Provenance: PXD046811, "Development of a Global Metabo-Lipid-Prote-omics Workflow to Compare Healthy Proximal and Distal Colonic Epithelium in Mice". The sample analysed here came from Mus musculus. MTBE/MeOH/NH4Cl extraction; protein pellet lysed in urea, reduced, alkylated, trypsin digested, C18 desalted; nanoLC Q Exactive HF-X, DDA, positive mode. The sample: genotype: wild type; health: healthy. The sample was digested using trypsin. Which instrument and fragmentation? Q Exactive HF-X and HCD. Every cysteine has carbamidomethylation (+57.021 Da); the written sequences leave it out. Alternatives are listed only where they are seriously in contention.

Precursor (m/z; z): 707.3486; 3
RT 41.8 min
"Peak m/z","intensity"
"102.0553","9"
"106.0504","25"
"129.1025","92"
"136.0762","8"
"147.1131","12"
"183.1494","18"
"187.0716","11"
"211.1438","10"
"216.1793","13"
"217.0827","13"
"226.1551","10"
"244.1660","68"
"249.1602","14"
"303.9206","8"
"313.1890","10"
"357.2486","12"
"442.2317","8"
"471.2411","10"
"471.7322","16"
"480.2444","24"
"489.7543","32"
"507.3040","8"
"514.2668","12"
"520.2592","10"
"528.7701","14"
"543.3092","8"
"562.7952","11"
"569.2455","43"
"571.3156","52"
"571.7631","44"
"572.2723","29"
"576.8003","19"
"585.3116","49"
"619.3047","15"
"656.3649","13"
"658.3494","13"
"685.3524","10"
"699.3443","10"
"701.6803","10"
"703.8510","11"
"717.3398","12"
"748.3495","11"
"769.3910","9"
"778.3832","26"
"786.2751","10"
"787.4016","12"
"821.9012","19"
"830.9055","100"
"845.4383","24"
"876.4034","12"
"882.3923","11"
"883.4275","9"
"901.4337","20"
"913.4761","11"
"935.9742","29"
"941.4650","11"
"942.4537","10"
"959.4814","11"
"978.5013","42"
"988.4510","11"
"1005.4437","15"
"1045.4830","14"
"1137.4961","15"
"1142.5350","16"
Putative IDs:
* IKQHLENDPGSNEDADIPK (99%)
Molecular formula: C89H142N26O34
Calculated monoisotopic mass: 2119.0182 Da
Error: +2.7 ppm
Explained intensity: 35%
Bonds covered: 10 of 18
From protein: Thioredoxin-like protein 1 (Txnl1, Q8CDN6)
Position in protein: 103-121
Organism: Mus musculus
Fragment ions: 102.0553 [imm(E)] | 129.1025 [y1-H2O] | 147.1131 [y1] | 226.1551 [y2-H2O] | 244.1660 [y2] | 357.2486 [y3] | 489.7543 [b8(2+)] | 507.3040 [b4] | 543.3092 [y5] | 571.7631 [y11(2+)] | 658.3494 [y6] | 701.6803 [parent-NH3(3+)] | 882.3923 [b16(2+)] | 883.4275 [y8-H2O] | 901.4337 [y8] | 978.5013 [b8] | 988.4510 [y9] | 1045.4830 [y10] | 1142.5350 [y11]